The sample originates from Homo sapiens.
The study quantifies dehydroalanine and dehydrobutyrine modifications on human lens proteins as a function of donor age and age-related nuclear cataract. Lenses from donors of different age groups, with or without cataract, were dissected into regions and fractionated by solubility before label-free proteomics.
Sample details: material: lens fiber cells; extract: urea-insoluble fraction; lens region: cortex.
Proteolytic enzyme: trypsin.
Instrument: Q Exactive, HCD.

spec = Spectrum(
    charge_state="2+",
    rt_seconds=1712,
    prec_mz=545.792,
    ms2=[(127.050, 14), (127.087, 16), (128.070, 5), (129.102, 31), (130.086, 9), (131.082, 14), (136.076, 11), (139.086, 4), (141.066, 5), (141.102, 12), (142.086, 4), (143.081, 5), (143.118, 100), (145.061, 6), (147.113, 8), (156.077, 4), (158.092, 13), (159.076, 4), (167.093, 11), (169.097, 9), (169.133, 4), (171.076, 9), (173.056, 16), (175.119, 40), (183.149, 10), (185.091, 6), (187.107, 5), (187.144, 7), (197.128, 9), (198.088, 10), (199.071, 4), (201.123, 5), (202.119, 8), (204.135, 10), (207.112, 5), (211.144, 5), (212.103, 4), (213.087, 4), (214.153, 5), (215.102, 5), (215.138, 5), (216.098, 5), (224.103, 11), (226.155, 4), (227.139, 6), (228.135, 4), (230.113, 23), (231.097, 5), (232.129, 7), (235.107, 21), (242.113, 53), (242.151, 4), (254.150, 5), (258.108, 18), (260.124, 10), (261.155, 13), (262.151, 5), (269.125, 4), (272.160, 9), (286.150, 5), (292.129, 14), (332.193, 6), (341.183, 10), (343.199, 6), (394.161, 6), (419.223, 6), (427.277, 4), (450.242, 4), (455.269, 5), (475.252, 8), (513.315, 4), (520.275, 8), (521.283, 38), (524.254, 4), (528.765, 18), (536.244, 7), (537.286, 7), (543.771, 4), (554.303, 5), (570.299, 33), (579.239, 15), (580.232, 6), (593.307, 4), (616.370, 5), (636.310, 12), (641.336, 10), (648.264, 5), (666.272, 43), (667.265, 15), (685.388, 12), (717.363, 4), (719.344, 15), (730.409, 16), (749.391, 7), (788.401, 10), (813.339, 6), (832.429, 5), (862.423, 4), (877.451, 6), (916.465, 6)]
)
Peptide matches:
1) [Carbamidomethyl]-RQLDAFQR (confidence 0.80)
Measured neutral mass: 1089.569 Da
Explained peaks:
158.092,y1-NH3+
175.119,y1+
286.150,y2-NH3+
427.277,a3+
450.242,y3+
455.269,b3+
521.283,y4+
570.299,b4+
636.310,y5+
641.336,b5+
749.391,y6+
788.401,b6+
877.451,y7+
916.465,b7+